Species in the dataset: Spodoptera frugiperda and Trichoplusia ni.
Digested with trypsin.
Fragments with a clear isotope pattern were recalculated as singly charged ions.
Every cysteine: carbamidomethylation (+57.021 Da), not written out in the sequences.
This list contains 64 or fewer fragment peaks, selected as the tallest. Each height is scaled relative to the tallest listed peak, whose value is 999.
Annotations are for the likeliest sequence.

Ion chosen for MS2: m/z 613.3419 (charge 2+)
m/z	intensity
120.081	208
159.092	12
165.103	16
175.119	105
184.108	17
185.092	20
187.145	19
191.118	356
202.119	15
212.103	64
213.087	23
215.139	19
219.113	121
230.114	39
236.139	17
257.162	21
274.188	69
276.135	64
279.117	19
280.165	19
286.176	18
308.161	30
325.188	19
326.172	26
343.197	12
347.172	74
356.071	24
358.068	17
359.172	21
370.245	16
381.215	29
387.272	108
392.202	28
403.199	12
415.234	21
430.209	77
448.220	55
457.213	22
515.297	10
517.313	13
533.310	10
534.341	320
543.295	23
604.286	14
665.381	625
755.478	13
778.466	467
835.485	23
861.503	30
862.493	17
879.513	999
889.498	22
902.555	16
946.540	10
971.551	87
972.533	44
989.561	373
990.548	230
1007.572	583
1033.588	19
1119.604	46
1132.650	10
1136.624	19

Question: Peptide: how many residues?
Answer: Number of residues: 10.

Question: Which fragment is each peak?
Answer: 120.081 -> imm(F) | 175.119 -> y1 | 187.145 -> int TL-CO | 191.118 -> a2 | 202.119 -> int QT-CO | 212.103 -> int QT-H2O | 215.139 -> int TL | 219.113 -> b2 | 230.114 -> int QT | 257.162 -> y2-NH3 | 274.188 -> y2 | 276.135 -> int FQ | 279.117 -> int MF | 325.188 -> int QTL-H2O | 343.197 -> int QTL | 347.172 -> b3 | 370.245 -> y3-NH3 | 387.272 -> y3 | 392.202 -> int LMF | 430.209 -> b4-H2O | 448.220 -> b4 | 517.313 -> y4-NH3 | 534.341 -> y4 | 543.295 -> b5-H2O | 665.381 -> y5 | 778.466 -> y6 | 861.503 -> y7-H2O | 862.493 -> y7-NH3 | 879.513 -> y7 | 989.561 -> y8-H2O | 990.548 -> y8-NH3 | 1007.572 -> y8 | 1136.624 -> y9-H2O

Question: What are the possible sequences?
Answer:
* AFQTLMFLVR (prob. 0.99)

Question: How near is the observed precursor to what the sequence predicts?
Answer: Compared with the calculated m/z (613.3417), the error amounts to +0.3 ppm.